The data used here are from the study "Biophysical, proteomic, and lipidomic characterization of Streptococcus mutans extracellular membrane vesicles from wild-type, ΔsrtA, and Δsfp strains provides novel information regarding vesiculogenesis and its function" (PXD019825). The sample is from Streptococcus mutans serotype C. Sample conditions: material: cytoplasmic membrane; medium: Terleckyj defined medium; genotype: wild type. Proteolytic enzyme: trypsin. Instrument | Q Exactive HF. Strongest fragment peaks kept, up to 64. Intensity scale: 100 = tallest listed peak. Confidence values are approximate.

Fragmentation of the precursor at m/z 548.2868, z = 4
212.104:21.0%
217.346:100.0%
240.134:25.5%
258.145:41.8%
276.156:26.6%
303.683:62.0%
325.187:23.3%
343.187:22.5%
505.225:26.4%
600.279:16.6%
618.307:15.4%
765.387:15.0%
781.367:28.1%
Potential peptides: {"MEKPNIVQLNNKYINDEK": 0.90}
Mods: none
Precursor error: +1.4 ppm
Share of listed intensity explained: 42%
Backbone bonds with an ion: 5 of 17
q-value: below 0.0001
Organism: Streptococcus mutans
Marked peaks: y2-H2O 258.15 | y2 276.16 | internal-PNI 325.19 | y4 505.23 | b5 600.28 | y5 618.31 | y6 781.37